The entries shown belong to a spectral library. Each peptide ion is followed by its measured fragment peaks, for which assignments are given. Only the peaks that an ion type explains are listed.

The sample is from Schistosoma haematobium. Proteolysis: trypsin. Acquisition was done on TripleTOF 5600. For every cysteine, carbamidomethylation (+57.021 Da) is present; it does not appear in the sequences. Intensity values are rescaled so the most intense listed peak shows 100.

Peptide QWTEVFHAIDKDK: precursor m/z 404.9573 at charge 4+
1616.8201 <100> "precursor"; 1302.6920 <25> "y11"; 1201.6425 <20> "y10"; 1183.6130 <13> "y10-H2O"; 1072.5928 <30> "y9"; 973.5177 <53> "y8";
827.4493 <11> "y7 iso1"; 826.4471 <11> "y7"; 689.3906 <30> "y6"; 643.3230 <6> "y11-NH3 2+"; 618.3588 <14> "y5"; 592.2984 <5> "y10-H2O 2+";
527.2251 <20> "b4-H2O"; 487.2527 <10> "y8 2+"; 437.2212 <6> "internal-HAID"; 413.7187 <7> "y7 2+"; 399.1630 <9> "b3-NH3"; 398.1905 <6> "b3-H2O";
390.2385 <10> "y3"; 384.2082 <6> "internal-VFH"; 358.1967 <7> "y9 3+"; 356.1770 <7> "internal-FHA"; 298.1223 <10> "b2-NH3"; 297.1342 <6> "b2-H2O";
120.0798 <6> "F immonium"; 110.0738 <7> "H immonium"
Conf.: almost certain, 99%

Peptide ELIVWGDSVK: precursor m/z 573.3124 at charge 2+
1145.6290 <9> "precursor"; 903.4992 <31> "y8"; 790.4203 <67> "y7"; 772.4095 <6> "y7-H2O"; 691.3430 <100> "y6"; 673.3300 <5> "y6-H2O";
623.3473 <9> "b5-H2O"; 505.2654 <44> "y5"; 455.2842 <4> "b4"; 448.2396 <5> "y4"; 437.2764 <9> "b4-H2O"; 359.1339 <6> "internal-WGD";
356.2228 <15> "b3"; 338.2103 <17> "b3-H2O"; 333.2124 <11> "y3"; 260.0887 <6> "internal-GDS"; 243.1329 <43> "b2"; 225.1206 <4> "b2-H2O";
215.1379 <30> "a2"; 130.0838 <3> "y1-NH3"
Conf.: almost certain, 99%

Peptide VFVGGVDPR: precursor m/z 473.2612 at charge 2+
846.4572 <6> "y8"; 699.3854 <37> "y7"; 600.3149 <24> "y6"; 346.2066 <13> "b3"; 272.1747 <100> "y2"; 247.1431 <30> "b2";
219.1518 <33> "a2"; 175.1189 <22> "y1"
Conf.: almost certain, 99%